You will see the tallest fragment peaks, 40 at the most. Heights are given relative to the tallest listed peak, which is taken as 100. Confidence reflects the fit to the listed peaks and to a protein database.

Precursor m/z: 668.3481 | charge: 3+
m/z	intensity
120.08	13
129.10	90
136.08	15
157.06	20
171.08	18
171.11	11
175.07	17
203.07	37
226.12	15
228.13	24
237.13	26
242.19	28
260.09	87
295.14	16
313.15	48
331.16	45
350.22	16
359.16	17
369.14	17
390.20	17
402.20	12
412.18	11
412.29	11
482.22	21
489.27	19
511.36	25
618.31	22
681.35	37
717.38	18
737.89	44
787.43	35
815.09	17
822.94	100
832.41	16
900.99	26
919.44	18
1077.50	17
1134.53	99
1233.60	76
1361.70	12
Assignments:
* 390.20 = y3 +NEK
* 489.27 = y4 +V
* 618.31 = y5 +E
* 717.38 = y6 +V
* 832.41 = y7 +D
* 919.44 = y8 +S
* 1077.50 = y10 +GT
* 1134.53 = y11 +G
* 1233.60 = y12 +V
* 1361.70 = y13 +K
* 681.35 = y13(2+)
* 737.89 = y14(2+) +L
* 787.43 = y15(2+) +V
* 822.94 = y16(2+) +A
* 900.99 = y18(2+) +GV
* 203.07 = b2 +SD
* 260.09 = b3 +G
* 359.16 = b4 +V
* 129.10 = y1-18
* 412.18 = b5-18
* 175.07 = a2
* 331.16 = a4
* 171.11 = int. VA
* 228.13 = int. GVA
* 242.19 = int. LK
* 412.29 = int. AVLK
Candidate sequences:
  SDGVAVLKVGGTSDVEVNEK | very strong
Modifications: none
Intensity explained: 77%
Measured neutral mass: 2002.022 Da
Order taken from the database: S1-D2, G11-T12, N18-K20

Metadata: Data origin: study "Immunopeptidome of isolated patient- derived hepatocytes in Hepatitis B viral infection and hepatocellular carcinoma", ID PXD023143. Origin (species): Homo sapiens. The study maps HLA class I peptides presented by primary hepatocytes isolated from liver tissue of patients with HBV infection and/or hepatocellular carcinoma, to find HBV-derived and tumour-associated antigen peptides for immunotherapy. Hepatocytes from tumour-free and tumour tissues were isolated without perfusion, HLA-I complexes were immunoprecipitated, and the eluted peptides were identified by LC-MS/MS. Conditions of this sample: extract: HLA-I bound peptides (immunoprecipitation). The analysis was done without digesting the sample with a protease. Note that the data were acquired on Orbitrap Fusion Lumos with HCD fragmentation.